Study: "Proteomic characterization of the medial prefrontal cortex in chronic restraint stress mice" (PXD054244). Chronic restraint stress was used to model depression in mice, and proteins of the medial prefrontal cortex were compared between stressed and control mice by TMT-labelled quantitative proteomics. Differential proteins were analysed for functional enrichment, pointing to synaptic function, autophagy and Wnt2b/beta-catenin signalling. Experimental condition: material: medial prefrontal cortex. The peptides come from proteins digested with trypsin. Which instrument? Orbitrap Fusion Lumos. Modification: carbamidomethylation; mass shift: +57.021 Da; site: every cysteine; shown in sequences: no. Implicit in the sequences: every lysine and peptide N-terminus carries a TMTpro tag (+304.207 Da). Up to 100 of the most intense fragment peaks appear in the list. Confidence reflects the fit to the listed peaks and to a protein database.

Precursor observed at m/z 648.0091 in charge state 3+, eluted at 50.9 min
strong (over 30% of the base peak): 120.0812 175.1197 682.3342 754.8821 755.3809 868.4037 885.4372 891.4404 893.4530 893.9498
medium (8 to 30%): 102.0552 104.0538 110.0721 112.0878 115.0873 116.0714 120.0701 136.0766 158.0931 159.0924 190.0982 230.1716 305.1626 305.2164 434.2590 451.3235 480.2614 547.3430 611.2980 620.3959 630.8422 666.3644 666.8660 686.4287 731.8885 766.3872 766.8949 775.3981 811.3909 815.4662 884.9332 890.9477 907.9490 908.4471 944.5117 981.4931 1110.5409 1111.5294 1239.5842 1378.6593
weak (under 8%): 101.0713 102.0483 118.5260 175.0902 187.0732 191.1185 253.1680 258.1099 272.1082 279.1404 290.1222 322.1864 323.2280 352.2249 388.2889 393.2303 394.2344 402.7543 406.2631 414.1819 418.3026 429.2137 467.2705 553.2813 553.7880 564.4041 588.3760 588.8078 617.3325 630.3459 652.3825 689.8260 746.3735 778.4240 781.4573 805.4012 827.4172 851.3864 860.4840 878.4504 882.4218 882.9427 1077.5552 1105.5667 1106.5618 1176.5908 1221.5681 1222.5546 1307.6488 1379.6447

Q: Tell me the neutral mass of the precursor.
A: The value is 1941.005 Da, the product of (m/z − 1.00728) and 3.

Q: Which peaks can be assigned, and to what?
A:
| m/z | ion |
|---|---|
| 175.1197 | y1 |
| 322.1864 | y2 |
| 393.2303 | y3 |
| 480.2614 | y4 |
| 611.2980 | y5 |
| 682.3342 | y6 |
| 811.3909 | y7 |
| 868.4037 | y8 |
| 981.4931 | y9 |
| 1110.5409 | y10 |
| 1239.5842 | y11 |
| 754.8821 | y13 2+ |
| 434.2590 | b1 |
| 547.3430 | b2 |
| 352.2249 | b3 2+ |
| 630.8422 | b8 2+ |
| 666.3644 | b9 2+ |
| 731.8885 | b10 2+ |
| 775.3981 | b11 2+ |
| 158.0931 | y1-NH3 |
| 305.1626 | y2-NH3 |
| 851.3864 | y8-NH3 |
| 1221.5681 | y11-H2O |
| 1222.5546 | y11-NH3 |
| 1378.6593 | y12-NH3 |
| 689.8260 | y12-NH3 2+ |
| 746.3735 | y13-NH3 2+ |
| 686.4287 | b3-NH3 |
| 815.4662 | b4-NH3 |
| 944.5117 | b5-NH3 |
| 766.3872 | b11-H2O 2+ |
| 766.8949 | b11-NH3 2+ |
| 406.2631 | a1 |
| 187.0732 | internal GE |
| 258.1099 | internal GEA |
| 102.0552 | imm. E |
| 104.0538 | imm. M |
| 112.0878 | imm. R-NH3 |
| 120.0812 | imm. F |
| 305.2164 | tag ion |
| 666.8660 | b9 2+ 13C |
| 755.3809 | y13 2+ 13C |

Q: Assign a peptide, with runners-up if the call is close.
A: ELREELGEAMSAFR
Confidence: 99%
Could also be: nothing close

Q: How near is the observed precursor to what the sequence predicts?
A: The calculated value is m/z 648.0056, and the resulting error is +5.4 ppm.

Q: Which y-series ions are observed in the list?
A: y1, y2, y3, y4, y5, y6, y7, y8, y9, y10, y11 and y13.

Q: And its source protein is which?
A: U8 snoRNA-decapping enzyme (Nudt16, Q6P3D0), residues 76 to 89.